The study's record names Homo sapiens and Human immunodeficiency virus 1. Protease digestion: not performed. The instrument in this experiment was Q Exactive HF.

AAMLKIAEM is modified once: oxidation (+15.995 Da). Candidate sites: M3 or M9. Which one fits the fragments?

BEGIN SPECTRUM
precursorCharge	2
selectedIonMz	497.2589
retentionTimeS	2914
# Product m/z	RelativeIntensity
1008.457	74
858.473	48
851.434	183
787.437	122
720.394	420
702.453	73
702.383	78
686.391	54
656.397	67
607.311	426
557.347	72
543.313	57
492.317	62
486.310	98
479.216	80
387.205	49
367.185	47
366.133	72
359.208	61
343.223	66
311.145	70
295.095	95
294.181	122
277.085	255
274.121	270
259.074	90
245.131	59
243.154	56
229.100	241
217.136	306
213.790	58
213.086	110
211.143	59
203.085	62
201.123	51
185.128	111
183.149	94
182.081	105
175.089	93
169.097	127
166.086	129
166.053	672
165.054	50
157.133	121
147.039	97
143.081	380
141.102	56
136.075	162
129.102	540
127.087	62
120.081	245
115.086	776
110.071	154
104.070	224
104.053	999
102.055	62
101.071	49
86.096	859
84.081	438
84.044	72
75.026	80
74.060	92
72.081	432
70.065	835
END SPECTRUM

The modification is located at M9, i.e. AAMLKIAEM(ox). Fits M9, not M3: y1+ at 166.053, y5+ at 607.311 and y6+ at 720.394.

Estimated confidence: 99%
Assignments: 104.053 immonium M; 86.096 immonium L/I; 115.086 a2+; 166.053 y1+; 84.081 immonium K-NH3; 607.311 y5+; 720.394 y6+; 143.081 b2+; 217.136 internal ML-CO; 274.121 b3+; 277.085 y2-H2O+; 851.434 y7+; 787.437 y7-CH4SO+; 157.133 internal IA-CO; 185.128 internal IA; 486.310 internal MLKI; 295.095 y2+; 175.089 internal AM-CO; 479.216 y4+; 702.383 y6-H2O+; 366.133 y3+; 84.044 immonium E-H2O; 656.397 y6-CH4SO+; 102.055 immonium E; 203.085 internal AM; 359.208 a4+; 245.131 internal ML; 543.313 y5-CH4SO+; 387.205 b4+; 858.473 y8-CH4SO+